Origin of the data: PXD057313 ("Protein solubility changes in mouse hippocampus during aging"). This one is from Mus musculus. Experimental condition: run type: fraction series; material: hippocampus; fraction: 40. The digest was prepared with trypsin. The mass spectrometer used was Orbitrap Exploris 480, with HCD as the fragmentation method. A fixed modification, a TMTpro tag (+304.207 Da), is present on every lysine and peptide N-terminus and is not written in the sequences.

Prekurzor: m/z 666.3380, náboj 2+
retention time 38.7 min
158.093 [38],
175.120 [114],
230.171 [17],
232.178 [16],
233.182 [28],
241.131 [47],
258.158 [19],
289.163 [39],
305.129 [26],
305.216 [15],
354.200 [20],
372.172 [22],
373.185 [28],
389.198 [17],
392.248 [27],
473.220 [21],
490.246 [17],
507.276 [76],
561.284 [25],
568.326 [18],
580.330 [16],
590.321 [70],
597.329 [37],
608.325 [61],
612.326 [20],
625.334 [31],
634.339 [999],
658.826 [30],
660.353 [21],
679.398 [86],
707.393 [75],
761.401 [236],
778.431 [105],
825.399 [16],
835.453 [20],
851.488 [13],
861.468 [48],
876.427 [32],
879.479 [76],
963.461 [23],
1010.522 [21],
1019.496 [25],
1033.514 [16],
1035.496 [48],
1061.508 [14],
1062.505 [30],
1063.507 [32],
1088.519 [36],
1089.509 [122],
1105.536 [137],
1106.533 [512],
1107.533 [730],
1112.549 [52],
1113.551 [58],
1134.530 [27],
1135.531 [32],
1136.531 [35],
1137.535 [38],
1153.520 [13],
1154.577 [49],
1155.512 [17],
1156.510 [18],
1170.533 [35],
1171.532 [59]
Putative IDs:
* SDTVATMM(+15.99)R | firm, 98%
Modifications: oxidation on M8
Formula: C47[13C]7H95N13[15N]2O19S2
Theoretical neutral mass: 1330.6546 Da
Error: +5.2 ppm
Explained intensity: 45%
Backbone bonds with an ion: 8 of 8
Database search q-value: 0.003
From protein: SH3 and multiple ankyrin repeat domains protein 2 (Shank2, Q80Z38)
Protein positions: 564-572
Neutral mass: 1330.661 Da
Order not shown by the fragments: none
Fragment annotation:
158.093 [38] = y1-NH3,
175.120 [114] = y1,
230.171 [17] = unassigned,
232.178 [16] = unassigned,
233.182 [28] = unassigned,
241.131 [47] = unassigned,
258.158 [19] = y2-CH4SO,
289.163 [39] = unassigned,
305.129 [26] = y2-NH3,
305.216 [15] = tag ion,
354.200 [20] = unassigned,
372.172 [22] = unassigned,
373.185 [28] = unassigned,
389.198 [17] = y3-CH4SO,
392.248 [27] = b1,
473.220 [21] = unassigned,
490.246 [17] = y4-CH4SO,
507.276 [76] = b2,
561.284 [25] = y5-CH4SO,
568.326 [18] = unassigned,
580.330 [16] = a3,
590.321 [70] = unassigned,
597.329 [37] = unassigned,
608.325 [61] = b3,
612.326 [20] = unassigned,
625.334 [31] = unassigned,
634.339 [999] = precursor-CH4SO^2,
658.826 [30] = unassigned,
660.353 [21] = y6-CH4SO,
679.398 [86] = a4,
707.393 [75] = b4,
761.401 [236] = y7-CH4SO,
778.431 [105] = b5,
825.399 [16] = y7,
835.453 [20] = unassigned,
851.488 [13] = a6,
861.468 [48] = b6-H2O,
876.427 [32] = y8-CH4SO,
879.479 [76] = b6,
963.461 [23] = unassigned,
1010.522 [21] = b7,
1019.496 [25] = unassigned,
1033.514 [16] = unassigned,
1035.496 [48] = unassigned,
1061.508 [14] = unassigned,
1062.505 [30] = unassigned,
1063.507 [32] = unassigned,
1088.519 [36] = unassigned,
1089.509 [122] = unassigned,
1105.536 [137] = unassigned,
1106.533 [512] = unassigned,
1107.533 [730] = unassigned,
1112.549 [52] = unassigned,
1113.551 [58] = unassigned,
1134.530 [27] = unassigned,
1135.531 [32] = unassigned,
1136.531 [35] = unassigned,
1137.535 [38] = unassigned,
1153.520 [13] = unassigned,
1154.577 [49] = unassigned,
1155.512 [17] = unassigned,
1156.510 [18] = unassigned,
1170.533 [35] = unassigned,
1171.532 [59] = unassigned